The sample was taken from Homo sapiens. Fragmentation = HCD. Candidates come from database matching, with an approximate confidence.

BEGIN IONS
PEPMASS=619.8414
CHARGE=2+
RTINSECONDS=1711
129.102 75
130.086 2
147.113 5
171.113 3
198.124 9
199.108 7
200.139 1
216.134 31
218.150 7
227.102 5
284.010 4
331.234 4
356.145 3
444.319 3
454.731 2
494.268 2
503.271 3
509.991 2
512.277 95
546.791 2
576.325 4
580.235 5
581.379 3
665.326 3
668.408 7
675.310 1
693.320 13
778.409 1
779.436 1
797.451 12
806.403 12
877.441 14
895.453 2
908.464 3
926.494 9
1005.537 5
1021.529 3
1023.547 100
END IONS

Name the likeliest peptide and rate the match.
1) SKPEESHLLAK - very strong

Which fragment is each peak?
1023.547 → y9
512.277 → y9^2
129.102 → y1-H2O
216.134 → b2
693.320 → internal PEESHL
797.451 → y7
926.494 → y8
198.124 → b2-H2O
218.150 → y2
668.408 → y6
199.108 → b2-NH3
580.235 → internal PEESH
227.102 → internal PE
1005.537 → y9-H2O
147.113 → y1
576.325 → y10^2
331.234 → y3
1021.529 → b9
356.145 → internal PEE
581.379 → y5
444.319 → y4
503.271 → y9-H2O^2
546.791 → b10^2
454.731 → b8^2
130.086 → y1-NH3
779.436 → y7-H2O
200.139 → y2-H2O

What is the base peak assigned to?
The signal at m/z 1023.547 corresponds to y9, namely the last 9 residues (PEESHLLAK), charge 1+.

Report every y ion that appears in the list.
y1, y2, y3, y4, y5, y6, y7, y8, y9 and y10.

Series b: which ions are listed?
b2, b8, b9 and b10.